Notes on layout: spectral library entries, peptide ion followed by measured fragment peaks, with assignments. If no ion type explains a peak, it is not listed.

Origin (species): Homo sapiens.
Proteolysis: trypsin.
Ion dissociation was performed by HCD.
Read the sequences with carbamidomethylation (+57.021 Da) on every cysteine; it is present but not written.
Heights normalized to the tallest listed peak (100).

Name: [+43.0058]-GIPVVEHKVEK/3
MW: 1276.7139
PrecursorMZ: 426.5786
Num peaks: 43
101.035 6 b(1)
101.108 3 K immonium
102.056 4 E immonium
110.072 26 H immonium
129.102 44 y(1)-H2O
130.086 23 y(1)-NH3
147.113 30 y(1)
169.134 100 internal PV-CO
171.150 6 internal VV-CO
186.124 20 a(2)
197.128 59 internal PV
199.145 2 internal VV
201.124 4 internal VE-CO
214.118 15 b(2)
229.119 3 internal VE
249.099 2 internal EH-H2O
258.145 11 y(2)-H2O
266.161 12 internal HK
267.109 4 internal EH
276.155 9 y(2)
296.197 12 internal PVV
320.693 5 y(5) 2+
355.541 33 y(9) 3+
365.228 3 internal HKV
366.176 5 internal VEH
375.224 10 y(3)
385.215 3 y(6) 2+
434.748 21 y(7) 2+
475.275 3 y(8)-H2O 2+
484.282 17 y(8) 2+
494.272 19 internal VEHK
503.318 12 y(4)
523.805 14 y(9)-H2O 2+
532.809 80 y(9) 2+
562.299 8 internal PVVEH
640.378 24 y(5)
690.394 9 internal PVVEHK
751.411 8 y(6)-H2O
769.421 25 y(6)
850.474 6 y(7)-H2O
851.466 3 y(7)-NH3
868.488 72 y(7)
967.555 15 y(8)
Probability correct: 99%